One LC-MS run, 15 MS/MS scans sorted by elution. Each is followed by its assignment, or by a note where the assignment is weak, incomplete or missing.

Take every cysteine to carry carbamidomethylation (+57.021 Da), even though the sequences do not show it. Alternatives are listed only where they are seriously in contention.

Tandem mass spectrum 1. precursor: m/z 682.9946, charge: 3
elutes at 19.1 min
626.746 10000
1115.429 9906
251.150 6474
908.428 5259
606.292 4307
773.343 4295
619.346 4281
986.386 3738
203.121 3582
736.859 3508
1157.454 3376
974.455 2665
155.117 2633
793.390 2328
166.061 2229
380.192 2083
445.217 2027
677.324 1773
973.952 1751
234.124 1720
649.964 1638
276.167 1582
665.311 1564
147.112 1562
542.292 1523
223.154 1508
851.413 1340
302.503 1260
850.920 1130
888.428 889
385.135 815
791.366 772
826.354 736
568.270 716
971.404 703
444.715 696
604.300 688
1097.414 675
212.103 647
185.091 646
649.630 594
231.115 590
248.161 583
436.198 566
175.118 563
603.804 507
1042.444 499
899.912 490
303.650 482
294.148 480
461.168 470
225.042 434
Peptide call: VMDDIHEGTRQEATNTTK picked at isotope +1
Certainty: fairly high, 90%
Assigned peaks: 147.112 y1, 203.121 a2, 231.115 b2, 248.161 y2, 380.192 IHE internal, 461.168 b4, 603.804 y11++, 604.300 y11++ M+1, 649.630 y17+++, 649.964 y17+++ M+1, 736.859 y13++, 793.390 y14++, 850.920 y15++, 899.912 b16++, 908.428 y16++, 973.952 y17++, 974.455 y17++ M+1

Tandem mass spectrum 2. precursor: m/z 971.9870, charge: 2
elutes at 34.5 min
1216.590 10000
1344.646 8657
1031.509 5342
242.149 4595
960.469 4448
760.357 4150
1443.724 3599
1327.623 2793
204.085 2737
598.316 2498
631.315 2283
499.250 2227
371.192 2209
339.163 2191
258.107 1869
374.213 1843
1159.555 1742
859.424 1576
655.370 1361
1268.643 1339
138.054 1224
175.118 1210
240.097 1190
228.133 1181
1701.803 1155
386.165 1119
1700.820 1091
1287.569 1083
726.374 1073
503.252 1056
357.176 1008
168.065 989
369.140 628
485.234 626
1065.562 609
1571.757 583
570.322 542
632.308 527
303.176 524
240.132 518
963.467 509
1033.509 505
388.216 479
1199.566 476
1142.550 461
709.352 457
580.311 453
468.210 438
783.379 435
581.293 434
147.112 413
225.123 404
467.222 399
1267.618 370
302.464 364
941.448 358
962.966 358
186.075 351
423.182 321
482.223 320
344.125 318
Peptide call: LQEQVQGQATVEQEAQR picked at isotope +1
Certainty: high, 99%
Assigned peaks: 175.118 y1, 225.123 b2-NH3, 228.133 QV internal, 240.097 QE-H2O internal, 242.149 b2, 258.107 QE internal, 303.176 y2, 339.163 EQV-H2O internal, 357.176 EQV internal, 371.192 b3, 374.213 y3, 386.165 QEQ internal, 482.223 b4-NH3, 485.234 QEQV internal, 499.250 b4, 503.252 y4, 570.322 a5, 580.311 b5-H2O, 581.293 b5-NH3, 598.316 b5, 631.315 y5, 709.352 b6-NH3, 726.374 b6, 760.357 y6, 859.424 y7, 960.469 y8, 962.966 precursor-NH3++, 963.467 precursor-NH3++ M+1, 1031.509 y9, 1142.550 y10-NH3, 1159.555 y10, 1199.566 y11-NH3, 1216.590 y11, 1327.623 y12-NH3, 1344.646 y12, 1443.724 y13, 1571.757 y14, 1700.820 y15

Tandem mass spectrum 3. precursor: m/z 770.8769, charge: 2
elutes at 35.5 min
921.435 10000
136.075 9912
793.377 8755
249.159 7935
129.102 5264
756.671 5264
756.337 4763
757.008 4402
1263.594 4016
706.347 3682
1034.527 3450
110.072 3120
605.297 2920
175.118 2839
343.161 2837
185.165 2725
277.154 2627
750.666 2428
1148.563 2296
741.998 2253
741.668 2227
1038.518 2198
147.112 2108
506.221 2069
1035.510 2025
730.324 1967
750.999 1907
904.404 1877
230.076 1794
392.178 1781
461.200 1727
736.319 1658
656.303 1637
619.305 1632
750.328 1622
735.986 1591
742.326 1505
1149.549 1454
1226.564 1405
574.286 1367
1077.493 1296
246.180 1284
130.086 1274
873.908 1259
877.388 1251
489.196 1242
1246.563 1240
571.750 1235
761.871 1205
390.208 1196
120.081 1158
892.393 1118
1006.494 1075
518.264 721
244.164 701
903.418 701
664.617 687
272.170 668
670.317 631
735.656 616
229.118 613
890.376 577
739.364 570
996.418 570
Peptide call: YLDNLQSTSQTNR picked at isotope +1
Certainty: high, 99%
Assigned peaks: 136.075 imm. Y, 175.118 y1, 229.118 LD internal, 230.076 DN internal, 249.159 a2, 277.154 b2, 343.161 LDN internal, 390.208 y3, 392.178 b3, 489.196 b4-NH3, 506.221 b4, 518.264 y4, 605.297 y5, 619.305 b5, 706.347 y6, 793.377 y7, 903.418 y8-H2O, 904.404 y8-NH3, 921.435 y8, 1034.527 y9, 1148.563 y10, 1246.563 y11-NH3, 1263.594 y11

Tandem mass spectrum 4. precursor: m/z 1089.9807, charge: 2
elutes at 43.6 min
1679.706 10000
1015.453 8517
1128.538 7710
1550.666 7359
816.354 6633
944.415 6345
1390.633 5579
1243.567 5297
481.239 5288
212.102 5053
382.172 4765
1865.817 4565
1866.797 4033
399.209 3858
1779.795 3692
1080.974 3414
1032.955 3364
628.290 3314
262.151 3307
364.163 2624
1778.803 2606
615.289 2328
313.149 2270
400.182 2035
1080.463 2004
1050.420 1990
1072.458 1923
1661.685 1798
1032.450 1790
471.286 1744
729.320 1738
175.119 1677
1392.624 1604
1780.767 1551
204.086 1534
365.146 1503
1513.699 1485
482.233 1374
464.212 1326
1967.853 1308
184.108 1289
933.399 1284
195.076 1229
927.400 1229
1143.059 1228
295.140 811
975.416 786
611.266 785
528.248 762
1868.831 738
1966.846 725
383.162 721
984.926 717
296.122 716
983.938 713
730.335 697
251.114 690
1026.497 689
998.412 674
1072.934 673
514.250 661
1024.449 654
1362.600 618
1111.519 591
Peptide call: NPTSVECFDLAQSNSEHSR picked at isotope +1
Certainty: high, 99%
Assigned peaks: 175.119 y1, 184.108 a2, 195.076 b2-NH3, 212.102 b2, 262.151 y2, 295.140 b3-H2O, 296.122 b3-NH3, 313.149 b3, 382.172 b4-H2O, 383.162 b4-NH3, 399.209 y3, 400.182 b4, 481.239 b5-H2O, 514.250 PTSVE internal, 528.248 y4, 611.266 b6-NH3, 615.289 y5, 628.290 b6, 729.320 y6, 816.354 y7, 927.400 y8-NH3, 933.399 y16++, 944.415 y8, 975.416 y17-NH3++, 983.938 y17++, 1015.453 y9, 1032.450 y18++, 1032.955 y18++ M+1, 1050.420 b9, 1080.463 precursor-H2O++, 1080.974 precursor-NH3++, 1111.519 y10-NH3, 1128.538 y10, 1243.567 y11, 1362.600 b12, 1390.633 y12, 1550.666 y13, 1661.685 y14-H2O, 1679.706 y14, 1865.817 y16, 1966.846 y17, 1967.853 y17 M+1

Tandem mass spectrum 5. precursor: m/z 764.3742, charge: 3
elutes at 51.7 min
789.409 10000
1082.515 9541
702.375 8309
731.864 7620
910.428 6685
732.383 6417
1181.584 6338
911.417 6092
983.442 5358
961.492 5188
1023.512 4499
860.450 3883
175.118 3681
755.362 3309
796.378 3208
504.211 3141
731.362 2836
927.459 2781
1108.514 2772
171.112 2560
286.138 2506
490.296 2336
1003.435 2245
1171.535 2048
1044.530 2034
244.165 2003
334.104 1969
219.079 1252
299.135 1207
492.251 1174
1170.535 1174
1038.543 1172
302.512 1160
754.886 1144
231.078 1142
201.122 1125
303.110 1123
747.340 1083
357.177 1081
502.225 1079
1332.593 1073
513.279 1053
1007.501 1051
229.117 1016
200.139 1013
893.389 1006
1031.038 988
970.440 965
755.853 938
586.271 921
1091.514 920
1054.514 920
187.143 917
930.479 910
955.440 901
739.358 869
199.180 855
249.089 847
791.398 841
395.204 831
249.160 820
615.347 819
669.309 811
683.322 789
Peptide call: VIYHPEEDVVM(ox)TASPDTTIR picked at isotope +2
Certainty: high, 99%
Assigned peaks: 175.118 y1, 357.177 TASP internal, 395.204 y7++, 490.296 y4, 513.279 b4, 669.309 PEEDVV internal, 702.375 y6, 789.409 y7, 860.450 y8, 961.492 y9, 983.442 b8, 1044.530 y10-CH4SO, 1054.514 a9, 1082.515 b9, 1091.514 y10-NH3, 1108.514 y10, 1181.584 b10

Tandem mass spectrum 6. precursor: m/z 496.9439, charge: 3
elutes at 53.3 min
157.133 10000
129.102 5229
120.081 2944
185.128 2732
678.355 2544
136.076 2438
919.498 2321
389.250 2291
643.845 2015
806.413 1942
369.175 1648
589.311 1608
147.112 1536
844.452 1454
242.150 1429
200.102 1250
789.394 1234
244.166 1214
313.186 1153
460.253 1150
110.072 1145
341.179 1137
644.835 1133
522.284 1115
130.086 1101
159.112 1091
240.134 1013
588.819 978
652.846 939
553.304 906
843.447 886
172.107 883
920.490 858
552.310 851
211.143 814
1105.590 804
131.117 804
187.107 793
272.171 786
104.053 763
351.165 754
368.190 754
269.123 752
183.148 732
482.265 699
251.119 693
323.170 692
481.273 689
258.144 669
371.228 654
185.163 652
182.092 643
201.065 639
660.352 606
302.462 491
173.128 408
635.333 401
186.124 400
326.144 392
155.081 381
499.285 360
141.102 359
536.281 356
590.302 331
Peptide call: ALQASVLQAW(diox)GGKK
Certainty: fairly high, 90%
Assigned peaks: 129.102 y1-H2O, 130.086 y1-NH3, 147.112 y1, 157.133 a2, 159.112 SV-CO internal, 172.107 QA-CO internal, 185.128 b2, 186.124 GK internal, 187.107 SV internal, 200.102 QA internal, 240.134 ASV-H2O internal, 242.150 LQ internal, 258.144 ASV internal, 313.186 b3, 371.228 ASVL internal, 389.250 y4, 460.253 y8++, 552.310 b6-H2O, 553.304 y10++, 588.819 y11++, 643.845 y12-H2O++, 652.846 y12++, 678.355 y6, 789.394 y7-NH3, 806.413 y7, 919.498 y8, 1105.590 y10

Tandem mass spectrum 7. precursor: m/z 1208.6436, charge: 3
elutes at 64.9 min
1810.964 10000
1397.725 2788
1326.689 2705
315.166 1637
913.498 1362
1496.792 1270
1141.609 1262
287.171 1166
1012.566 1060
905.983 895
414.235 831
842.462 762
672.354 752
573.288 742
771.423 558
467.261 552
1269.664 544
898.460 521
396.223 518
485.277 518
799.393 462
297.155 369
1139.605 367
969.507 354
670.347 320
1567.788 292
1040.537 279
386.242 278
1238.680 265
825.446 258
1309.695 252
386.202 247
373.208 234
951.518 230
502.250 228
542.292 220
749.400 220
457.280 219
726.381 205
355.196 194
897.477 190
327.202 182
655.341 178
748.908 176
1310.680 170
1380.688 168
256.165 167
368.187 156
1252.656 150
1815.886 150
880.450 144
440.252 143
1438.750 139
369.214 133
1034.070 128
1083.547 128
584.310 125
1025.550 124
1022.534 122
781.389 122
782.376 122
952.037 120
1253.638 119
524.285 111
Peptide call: AKDVTNTAPNANPTQSVIRLQSLLVGCQALPSEK picked at isotope +3
Certainty: low, 55%
Assigned peaks: 287.171 y5++, 297.155 b3-H2O, 315.166 b3, 386.242 a4, 396.223 b4-H2O, 414.235 b4, 880.450 b9-H2O, 898.460 b9, 1083.547 b11, 1269.664 y23++, 1496.792 y28++, 1810.964 precursor++

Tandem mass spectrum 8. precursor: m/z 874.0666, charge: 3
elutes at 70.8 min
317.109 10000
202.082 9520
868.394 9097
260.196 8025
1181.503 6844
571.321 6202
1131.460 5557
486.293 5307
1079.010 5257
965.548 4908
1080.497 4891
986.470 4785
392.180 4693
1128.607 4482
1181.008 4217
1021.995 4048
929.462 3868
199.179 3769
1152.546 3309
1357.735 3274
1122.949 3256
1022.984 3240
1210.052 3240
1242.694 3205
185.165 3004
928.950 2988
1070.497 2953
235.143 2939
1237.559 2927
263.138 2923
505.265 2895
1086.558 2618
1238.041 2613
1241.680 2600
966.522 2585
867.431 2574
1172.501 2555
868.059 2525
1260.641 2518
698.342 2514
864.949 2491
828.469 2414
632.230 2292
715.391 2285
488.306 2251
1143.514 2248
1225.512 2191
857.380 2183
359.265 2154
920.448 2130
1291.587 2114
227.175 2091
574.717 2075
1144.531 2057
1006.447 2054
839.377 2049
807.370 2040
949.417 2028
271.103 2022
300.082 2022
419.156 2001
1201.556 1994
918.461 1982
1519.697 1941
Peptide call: SNDFNADAFKDTGLNENQIEVIK, carrying a calcium ion in place of two protons (+37.947 Da) at an undetermined site
Certainty: fairly high, 90%
Assigned peaks: 202.082 b2, 260.196 y2, 300.082 b3-NH3, 317.109 b3, 359.265 y3, 488.306 y4, 632.230 b11++, 868.059 precursor-H2O+++, 868.394 precursor-NH3+++, 920.448 y16-NH3++, 928.950 y16++, 986.470 y17++, 1021.995 y18++, 1070.497 y19-NH3++, 1079.010 y19++, 1086.558 y9, 1122.949 b20-NH3++, 1131.460 b20++, 1152.546 y20++, 1172.501 b21-NH3++, 1181.008 b21++, 1181.503 b21++ M+1, 1201.556 y21-NH3++, 1210.052 y21++, 1237.559 b22++, 1357.735 y12

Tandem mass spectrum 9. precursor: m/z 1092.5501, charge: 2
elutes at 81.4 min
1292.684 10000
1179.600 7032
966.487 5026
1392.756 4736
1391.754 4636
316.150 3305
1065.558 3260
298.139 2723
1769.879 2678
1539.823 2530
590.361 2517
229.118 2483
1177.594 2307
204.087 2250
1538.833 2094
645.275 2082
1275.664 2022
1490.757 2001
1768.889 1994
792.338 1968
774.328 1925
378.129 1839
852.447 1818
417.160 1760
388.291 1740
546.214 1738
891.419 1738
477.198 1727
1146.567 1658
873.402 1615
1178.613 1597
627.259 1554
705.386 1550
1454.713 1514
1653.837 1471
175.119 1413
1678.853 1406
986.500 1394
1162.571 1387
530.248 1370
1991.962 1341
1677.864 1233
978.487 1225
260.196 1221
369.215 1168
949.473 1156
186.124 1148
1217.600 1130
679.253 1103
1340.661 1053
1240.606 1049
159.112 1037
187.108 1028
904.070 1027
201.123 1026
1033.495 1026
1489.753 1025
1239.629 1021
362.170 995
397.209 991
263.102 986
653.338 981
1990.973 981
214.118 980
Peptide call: LDSVDDFVLNVNFDSDKLK picked at isotope +1
Certainty: high, 99%
Assigned peaks: 159.112 SV-CO internal, 186.124 NV-CO internal, 187.108 SV internal, 201.123 a2, 214.118 NV internal, 229.118 b2, 260.196 y2, 263.102 DF internal, 298.139 b3-H2O, 316.150 b3, 362.170 DFV internal, 378.129 DDF internal, 388.291 y3, 397.209 b4-H2O, 417.160 DSVD internal, 477.198 VDDF internal, 530.248 b5, 590.361 y5, 627.259 b6-H2O, 645.275 b6, 705.386 y6, 774.328 b7-H2O, 792.338 b7, 852.447 y7, 873.402 b8-H2O, 891.419 b8, 949.473 y8-NH3, 966.487 y8, 986.500 b9-H2O, 1065.558 y9, 1162.571 y10-NH3, 1179.600 y10, 1217.600 b11, 1275.664 y11-NH3, 1292.684 y11, 1391.754 y12, 1392.756 y12 M+1, 1538.833 y13, 1539.823 y13 M+1, 1653.837 y14, 1768.889 y15, 1769.879 y15 M+1

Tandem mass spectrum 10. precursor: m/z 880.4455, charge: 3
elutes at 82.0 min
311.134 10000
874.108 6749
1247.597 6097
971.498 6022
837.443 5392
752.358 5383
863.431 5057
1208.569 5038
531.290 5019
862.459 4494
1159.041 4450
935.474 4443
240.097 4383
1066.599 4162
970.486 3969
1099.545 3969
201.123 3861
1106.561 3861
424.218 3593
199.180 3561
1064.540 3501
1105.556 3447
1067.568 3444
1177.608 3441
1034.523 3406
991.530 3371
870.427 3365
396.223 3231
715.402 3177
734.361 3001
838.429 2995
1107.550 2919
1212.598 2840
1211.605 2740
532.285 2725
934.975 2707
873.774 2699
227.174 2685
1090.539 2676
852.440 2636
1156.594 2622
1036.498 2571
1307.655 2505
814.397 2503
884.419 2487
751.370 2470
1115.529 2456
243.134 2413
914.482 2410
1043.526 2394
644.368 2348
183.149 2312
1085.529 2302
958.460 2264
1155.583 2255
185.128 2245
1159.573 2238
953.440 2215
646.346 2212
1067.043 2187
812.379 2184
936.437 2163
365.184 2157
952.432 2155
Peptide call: QQALEQALQESSLFSDKLEGM(ox)LR picked at isotope +2
Certainty: fairly high, 85%
Assigned peaks: 240.097 b2-NH3, 311.134 b3-NH3, 424.218 b4-NH3, 751.370 b7-H2O, 752.358 b7-NH3, 814.397 y14++, 873.774 precursor-H2O+++, 874.108 precursor-NH3+++, 934.975 y16++, 935.474 y16++ M+1, 970.486 y17++, 1034.523 y18++, 1064.540 y9, 1090.539 y19-NH3++, 1155.583 y20++, 1208.569 b11-H2O, 1211.605 y10, 1212.598 y10 M+1, 1307.655 y11-NH3

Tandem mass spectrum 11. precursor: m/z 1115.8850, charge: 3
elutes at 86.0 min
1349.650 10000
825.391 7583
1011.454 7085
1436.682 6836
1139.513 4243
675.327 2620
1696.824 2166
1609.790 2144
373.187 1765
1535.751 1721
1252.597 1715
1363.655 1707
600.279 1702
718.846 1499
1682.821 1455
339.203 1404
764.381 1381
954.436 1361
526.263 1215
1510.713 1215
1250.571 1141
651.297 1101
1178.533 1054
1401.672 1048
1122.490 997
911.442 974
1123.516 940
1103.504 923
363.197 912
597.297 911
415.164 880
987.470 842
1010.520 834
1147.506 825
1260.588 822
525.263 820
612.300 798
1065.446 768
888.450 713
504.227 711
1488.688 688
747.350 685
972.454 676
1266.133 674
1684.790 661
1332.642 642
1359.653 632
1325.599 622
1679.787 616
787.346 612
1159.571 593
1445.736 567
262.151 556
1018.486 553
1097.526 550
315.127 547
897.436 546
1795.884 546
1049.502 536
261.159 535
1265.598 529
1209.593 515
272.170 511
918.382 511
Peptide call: VICGISLADGLSAICSGSFLYEQHSYNLLR picked at isotope +2
Certainty: low, 50%
Assigned peaks: 373.187 b3, 987.470 y16++, 1159.571 y9, 1265.598 y22++, 1795.884 y15-H2O

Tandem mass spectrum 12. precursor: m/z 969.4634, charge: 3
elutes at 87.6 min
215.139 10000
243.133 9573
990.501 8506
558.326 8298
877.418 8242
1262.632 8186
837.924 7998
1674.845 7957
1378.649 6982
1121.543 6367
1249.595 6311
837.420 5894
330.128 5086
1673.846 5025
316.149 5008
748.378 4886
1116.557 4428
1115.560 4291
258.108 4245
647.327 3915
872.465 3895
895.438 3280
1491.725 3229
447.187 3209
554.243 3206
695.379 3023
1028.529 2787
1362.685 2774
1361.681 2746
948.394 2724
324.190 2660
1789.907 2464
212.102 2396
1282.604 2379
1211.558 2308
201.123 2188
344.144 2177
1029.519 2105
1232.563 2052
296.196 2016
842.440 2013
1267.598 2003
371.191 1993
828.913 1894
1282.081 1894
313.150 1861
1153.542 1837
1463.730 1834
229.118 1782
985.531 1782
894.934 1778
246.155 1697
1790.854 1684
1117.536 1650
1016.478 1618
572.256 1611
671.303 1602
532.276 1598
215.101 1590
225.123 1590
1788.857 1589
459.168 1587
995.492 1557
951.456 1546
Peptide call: ELVDDLDDSIDPNTVFSWFHPNVTK picked at isotope +3
Certainty: medium, 70%
Could also be: ELVDDLDDSIDPN(deam)TVFSWFHPNVTK picked at isotope +2 (very low, 20%)
Assigned peaks for the leading candidate: 215.139 a2, 225.123 b2-H2O, 243.133 b2, 313.150 PNT internal, 316.149 DSI internal, 324.190 b3-H2O, 330.128 VDD internal, 344.144 DDL internal, 459.168 DDLD internal, 554.243 b5-H2O, 558.326 y5, 572.256 b5, 695.379 y6, 828.913 y14-NH3++, 837.420 y14++, 837.924 y14++ M+1, 842.440 y7, 894.934 y15++, 895.438 y15++ M+1, 1028.529 y8, 1115.560 y9, 1116.557 y9 M+1, 1262.632 y10, 1361.681 y11, 1362.685 y11 M+1, 1378.649 y24-H2O++, 1673.846 y14, 1674.845 y14 M+1, 1788.857 y15

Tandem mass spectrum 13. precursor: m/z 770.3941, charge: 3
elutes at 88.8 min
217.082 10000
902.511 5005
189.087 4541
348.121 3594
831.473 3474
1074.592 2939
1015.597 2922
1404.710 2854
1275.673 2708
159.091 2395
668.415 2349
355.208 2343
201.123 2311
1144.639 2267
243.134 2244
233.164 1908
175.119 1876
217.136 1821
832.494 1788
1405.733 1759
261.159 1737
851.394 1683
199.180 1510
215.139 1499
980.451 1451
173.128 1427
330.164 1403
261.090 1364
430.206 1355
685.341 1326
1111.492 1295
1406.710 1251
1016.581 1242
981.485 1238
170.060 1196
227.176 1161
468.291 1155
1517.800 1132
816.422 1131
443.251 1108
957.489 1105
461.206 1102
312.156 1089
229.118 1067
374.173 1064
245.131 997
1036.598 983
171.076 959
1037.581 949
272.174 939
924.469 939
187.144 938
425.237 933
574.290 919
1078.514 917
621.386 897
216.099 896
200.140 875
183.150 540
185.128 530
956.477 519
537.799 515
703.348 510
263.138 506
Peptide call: SEMLESLLEMEIAYSLLHAK picked at isotope +2
Certainty: high, 99%
Assigned peaks: 185.128 IA internal, 189.087 a2, 199.180 LL-CO internal, 200.140 y2-H2O, 201.123 y2-NH3, 215.139 LE-CO internal, 217.082 b2, 217.136 ML-CO internal, 227.176 LL internal, 243.134 LE internal, 245.131 ML internal, 261.090 EM internal, 312.156 LES-H2O internal, 330.164 LES internal, 348.121 b3, 355.208 y3, 374.173 EML internal, 443.251 y8-NH3++, 461.206 b4, 468.291 y4, 668.415 y6, 831.473 y7, 902.511 y8, 1015.597 y9, 1144.639 y10, 1275.673 y11, 1404.710 y12, 1517.800 y13

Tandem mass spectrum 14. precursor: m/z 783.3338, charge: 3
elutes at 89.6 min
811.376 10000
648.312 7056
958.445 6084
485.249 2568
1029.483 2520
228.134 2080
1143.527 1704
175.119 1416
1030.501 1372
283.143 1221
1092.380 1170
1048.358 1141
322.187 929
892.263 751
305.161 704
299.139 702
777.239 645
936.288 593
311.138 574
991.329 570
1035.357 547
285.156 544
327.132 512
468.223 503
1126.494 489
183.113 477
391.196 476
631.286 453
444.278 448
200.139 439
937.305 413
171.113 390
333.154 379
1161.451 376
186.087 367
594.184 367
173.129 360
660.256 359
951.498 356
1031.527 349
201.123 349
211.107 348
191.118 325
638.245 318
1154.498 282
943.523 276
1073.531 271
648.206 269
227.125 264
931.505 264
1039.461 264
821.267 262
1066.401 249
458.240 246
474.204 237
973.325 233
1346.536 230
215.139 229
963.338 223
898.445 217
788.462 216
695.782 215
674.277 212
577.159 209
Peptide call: LNYFTEDVGLNAFYYYFR, carrying an iron(III) ion in place of three protons (+52.911 Da) at an undetermined site
Certainty: fairly high, 90%
Assigned peaks: 171.113 GL internal, 175.119 y1, 186.087 NA internal, 200.139 a2, 211.107 b2-NH3, 228.134 b2, 283.143 YF-CO internal, 285.156 GLN internal, 299.139 YY-CO internal, 305.161 y2-NH3, 311.138 YF internal, 322.187 y2, 327.132 YY internal, 333.154 NAF internal, 391.196 b3, 468.223 y3-NH3, 474.204 FYY internal, 485.249 y3, 631.286 y4-NH3, 648.312 y4, 811.376 y5, 821.267 b6, 936.288 b7, 958.445 y6, 1029.483 y7, 1035.357 b8, 1092.380 b9, 1126.494 y8-NH3, 1143.527 y8

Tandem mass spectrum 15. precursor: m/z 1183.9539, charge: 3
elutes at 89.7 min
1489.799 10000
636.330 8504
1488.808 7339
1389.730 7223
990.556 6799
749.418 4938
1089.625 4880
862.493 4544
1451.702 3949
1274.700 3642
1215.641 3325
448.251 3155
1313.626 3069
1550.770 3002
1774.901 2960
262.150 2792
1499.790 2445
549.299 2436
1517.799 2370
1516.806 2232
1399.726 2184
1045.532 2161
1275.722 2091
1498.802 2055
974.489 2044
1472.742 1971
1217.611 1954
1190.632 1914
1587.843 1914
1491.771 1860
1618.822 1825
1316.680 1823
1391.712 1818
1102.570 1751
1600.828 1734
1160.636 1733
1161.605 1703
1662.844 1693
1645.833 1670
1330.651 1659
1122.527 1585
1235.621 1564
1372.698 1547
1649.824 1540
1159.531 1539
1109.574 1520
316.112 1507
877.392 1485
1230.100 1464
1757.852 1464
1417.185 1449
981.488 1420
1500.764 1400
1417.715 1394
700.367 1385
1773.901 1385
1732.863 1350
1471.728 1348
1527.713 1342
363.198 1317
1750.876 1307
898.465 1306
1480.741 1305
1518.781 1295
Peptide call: VSLFLSHNFGLTTVEEGEVVDNAVQLLSTSVSR picked at isotope +2
Certainty: high, 99%
Assigned peaks: 262.150 y2, 316.112 EEG internal, 448.251 y4, 549.299 y5, 636.330 y6, 700.367 b13-H2O++, 749.418 y7, 862.493 y8, 898.465 b8, 990.556 y9, 1045.532 b9, 1089.625 y10, 1102.570 b10, 1215.641 b11, 1230.100 b23++, 1274.700 y12, 1316.680 b12, 1372.698 y13-NH3, 1389.730 y13, 1391.712 b26-NH3++, 1399.726 b13-H2O, 1488.808 y14, 1489.799 y14 M+1, 1491.771 b28-NH3++, 1498.802 b14-H2O, 1499.790 b14-NH3, 1516.806 b14, 1517.799 b14 M+1, 1550.770 b29++, 1587.843 y15, 1645.833 b15, 1757.852 b16-NH3, 1773.901 y17, 1774.901 b16

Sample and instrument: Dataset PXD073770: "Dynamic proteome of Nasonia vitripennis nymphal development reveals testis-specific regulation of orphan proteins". Taxon: Nasonia vitripennis. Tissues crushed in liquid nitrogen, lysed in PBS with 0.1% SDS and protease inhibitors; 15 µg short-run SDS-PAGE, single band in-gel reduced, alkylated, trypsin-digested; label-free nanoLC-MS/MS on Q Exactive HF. Protein cleavage by trypsin. Spectra from Q Exactive HF.